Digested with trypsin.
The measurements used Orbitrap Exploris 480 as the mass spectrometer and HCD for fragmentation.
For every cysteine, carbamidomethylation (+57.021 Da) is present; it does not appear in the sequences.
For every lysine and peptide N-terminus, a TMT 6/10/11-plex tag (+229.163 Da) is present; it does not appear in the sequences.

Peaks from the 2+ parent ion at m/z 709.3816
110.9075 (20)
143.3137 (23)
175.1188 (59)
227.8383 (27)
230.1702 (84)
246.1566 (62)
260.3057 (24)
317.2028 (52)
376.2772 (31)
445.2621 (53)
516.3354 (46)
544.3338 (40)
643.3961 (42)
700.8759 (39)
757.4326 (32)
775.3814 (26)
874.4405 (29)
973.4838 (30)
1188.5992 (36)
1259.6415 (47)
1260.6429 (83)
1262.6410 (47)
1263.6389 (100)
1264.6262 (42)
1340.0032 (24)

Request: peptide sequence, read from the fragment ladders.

Precursor (2+) at m/z 709.3816: neutral mass 1416.749 Da.

Series: y; read from: C-terminus; start: water plus a proton (19.018):
y1 175.1188: +156.1010 = R
y2 246.1566: +71.0378 = A
y ion 775.3814: +529.2248 = a stretch that the mass alone does not identify
y ion 874.4405: +99.0591 = V
How far from the last y ion to MH+? 543.32 = a gap consistent with Q + W, after taking off the terminal +229.16

b series, reading in from the N-terminus, initial value a proton (1.007):
b1 317.2028: +316.1955 = S with the terminal +229.16
b2 445.2621: +128.0593 = Q
b3 544.3338: +99.0717 = V
b4 643.3961: +99.0623 = V
b5 757.4326: +114.0365 = N

The complement of y 246.1566 lies 415.17 from b 757.4326: a stretch that the mass alone does not identify

Sequence with mass gaps: SQVVN[415.17]AR.

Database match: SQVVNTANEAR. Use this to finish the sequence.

The gap of 415.17 is TANE, calculated 415.170.
Whole peptide: calculated 1416.752 Da, measured 1416.749.

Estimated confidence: 99%
Explained peaks:
- y1, 175.1188
- whole tag, 230.1702
- y2, 246.1566
- b1, 317.2028
- b2, 445.2621
- a3, 516.3354
- b3, 544.3338
- b4, 643.3961
- precursor-NH3++, 700.8759
- b5, 757.4326
- y7, 775.3814
- y8, 874.4405